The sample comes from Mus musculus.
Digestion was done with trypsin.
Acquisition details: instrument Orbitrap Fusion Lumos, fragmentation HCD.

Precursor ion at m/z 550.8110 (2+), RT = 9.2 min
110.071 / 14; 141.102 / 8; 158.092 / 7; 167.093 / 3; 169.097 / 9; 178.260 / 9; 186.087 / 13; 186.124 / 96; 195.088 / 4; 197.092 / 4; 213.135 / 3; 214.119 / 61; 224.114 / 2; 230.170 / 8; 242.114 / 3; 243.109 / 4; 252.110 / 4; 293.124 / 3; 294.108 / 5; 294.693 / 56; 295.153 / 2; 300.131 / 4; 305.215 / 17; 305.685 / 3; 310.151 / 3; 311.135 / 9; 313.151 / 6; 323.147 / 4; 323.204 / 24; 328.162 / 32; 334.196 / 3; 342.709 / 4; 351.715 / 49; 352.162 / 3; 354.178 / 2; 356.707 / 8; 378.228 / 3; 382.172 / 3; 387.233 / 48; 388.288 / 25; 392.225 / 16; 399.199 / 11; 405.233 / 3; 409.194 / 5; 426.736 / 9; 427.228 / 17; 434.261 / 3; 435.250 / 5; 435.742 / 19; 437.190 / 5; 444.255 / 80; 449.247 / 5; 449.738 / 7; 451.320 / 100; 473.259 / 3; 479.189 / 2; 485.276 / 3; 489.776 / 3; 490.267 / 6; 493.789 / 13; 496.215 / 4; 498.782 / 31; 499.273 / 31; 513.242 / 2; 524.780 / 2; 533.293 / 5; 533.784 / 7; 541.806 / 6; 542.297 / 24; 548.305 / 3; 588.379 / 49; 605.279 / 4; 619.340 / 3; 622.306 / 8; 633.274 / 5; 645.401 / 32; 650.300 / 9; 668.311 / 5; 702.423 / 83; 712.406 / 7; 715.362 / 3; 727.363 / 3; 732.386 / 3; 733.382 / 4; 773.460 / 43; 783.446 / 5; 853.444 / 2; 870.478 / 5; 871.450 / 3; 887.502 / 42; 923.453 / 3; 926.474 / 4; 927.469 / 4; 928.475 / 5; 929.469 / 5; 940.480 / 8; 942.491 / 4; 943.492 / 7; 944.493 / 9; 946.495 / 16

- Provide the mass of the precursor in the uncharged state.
  It comes to 1099.607 Da, via (m/z − 1.00728) × 2.

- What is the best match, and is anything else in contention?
  NVNAGGHK[TMTpro] (confident, 99%)

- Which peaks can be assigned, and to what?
  y1 451.320, y2 588.379, y3 645.401, y4 702.423, y4²⁺ 351.715, y5 773.460, y5²⁺ 387.233, y6 887.502, y6²⁺ 444.255, y7²⁺ 493.789, b2 214.119, b3 328.162, b4 399.199, b6 513.242, b7 650.300, y6-NH3 870.478, y6-NH3²⁺ 435.742, y7-NH3²⁺ 485.276, b2-NH3 197.092, b3-H2O 310.151, b3-NH3 311.135, b4-NH3 382.172, b6-NH3 496.215, b7-NH3 633.274, a2 186.124, a7 622.306, precursor-H2O²⁺ 541.806, precursor-NH3²⁺ 542.297, int. NA-CO 158.092, int. GH-CO 167.093, int. NA 186.087, int. GH 195.088, int. NAG 243.109, int. GGH 252.110, int. NAGG 300.131, int. AGGH 323.147, imm H 110.071, whole tag 305.215

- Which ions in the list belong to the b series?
  b2, b3, b4, b6 and b7.

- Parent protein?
  Non-selective voltage-gated ion channel VDAC1 (Vdac1, Q60932), residues 280 to 287.